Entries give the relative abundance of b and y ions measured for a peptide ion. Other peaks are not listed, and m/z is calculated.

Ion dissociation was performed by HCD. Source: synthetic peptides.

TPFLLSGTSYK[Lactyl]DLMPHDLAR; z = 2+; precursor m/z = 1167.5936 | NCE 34
175.12 19 y(1)
199.11 20 b(2)
246.16 8 y(2)
346.18 81 b(3)
359.24 39 y(3)
459.26 43 b(4)
474.27 11 y(4)
572.34 11 b(5)
611.33 6 y(5)
634.33 2 y(10)^2
634.33 2 b(11)^2
659.38 4 b(6)
708.38 100 y(6)
716.40 3 b(7)
759.37 2 y(12)^2
839.42 24 y(7)
904.48 2 b(9)
952.50 44 y(8)
1067.53 28 y(9)
1067.54 28 b(10)
1068.54 14 y(18)^2
1267.65 25 y(10)
1267.66 25 b(11)
1430.71 20 y(11)
1517.74 26 y(12)
1618.79 13 y(13)
1675.81 36 y(14)
1762.84 53 y(15)
1875.93 21 y(16)
1989.01 5 y(17)

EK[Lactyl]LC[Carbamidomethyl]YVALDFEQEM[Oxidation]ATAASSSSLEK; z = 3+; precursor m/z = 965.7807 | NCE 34
147.11 61 y(1)
276.16 17 y(2)
330.17 62 b(2)
389.24 17 y(3)
443.25 39 b(3)
476.27 26 y(4)
650.34 43 y(6)
737.37 87 y(7)
808.40 100 y(8)
865.41 100 b(6)
879.44 65 y(9)
936.45 65 b(7)
980.49 82 y(10)
1051.53 64 y(11)
1198.56 27 y(12)

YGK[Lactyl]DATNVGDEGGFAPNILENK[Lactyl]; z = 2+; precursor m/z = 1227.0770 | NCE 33
421.21 42 b(3)
462.22 22 y(3)
536.24 22 b(4)
575.30 40 y(4)
688.39 12 y(5)
822.36 9 b(7)
899.48 100 y(7)
970.52 27 y(8)
1174.61 9 y(10)
1231.63 18 y(11)
1360.67 14 y(12)
1532.72 43 y(14)
1631.79 8 y(15)
1745.83 12 y(16)

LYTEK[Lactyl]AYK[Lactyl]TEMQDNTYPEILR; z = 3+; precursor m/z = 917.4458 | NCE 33
175.12 38 y(1)
277.15 13 b(2)
288.20 16 y(2)
354.18 20 b(5)^2
401.29 10 y(3)
627.38 100 y(5)
790.45 38 y(6)
891.49 11 y(7)
941.46 16 b(7)
1005.54 32 y(8)
1120.56 44 y(9)
1248.62 22 y(10)
1379.66 16 y(11)
1508.70 13 y(12)

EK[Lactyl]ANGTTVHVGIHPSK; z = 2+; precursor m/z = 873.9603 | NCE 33
147.11 10 y(1)
234.14 9 y(2)
330.17 26 b(2)
331.20 73 y(3)
401.20 10 b(3)
468.26 10 y(4)
638.36 25 y(6)
673.86 5 y(13)^2
709.38 9 y(14)^2
737.43 12 y(7)
809.44 5 y(15)^2
874.49 100 y(8)
973.56 8 y(9)
1010.49 9 b(9)
1074.61 12 y(10)
1109.56 8 b(10)
1166.58 6 b(11)
1175.65 8 y(11)
1232.67 16 y(12)
1346.72 21 y(13)
1416.72 11 b(13)
1417.75 32 y(14)

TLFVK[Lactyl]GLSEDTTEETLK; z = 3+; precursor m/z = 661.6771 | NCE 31
147.11 100 y(1)
215.14 57 b(2)
260.20 45 y(2)
331.20 6 b(5)^2
362.21 24 b(3)
490.29 11 y(4)
524.29 5 b(9)^2
619.33 28 y(5)
661.39 13 b(5)
718.41 1 b(6)
720.38 15 y(6)
821.43 11 y(7)
831.50 1 b(7)
918.53 2 b(8)
936.45 12 y(8)
941.49 3 y(16)^2
1065.49 8 y(9)
1152.53 11 y(10)
1265.61 8 y(11)
1322.63 4 y(12)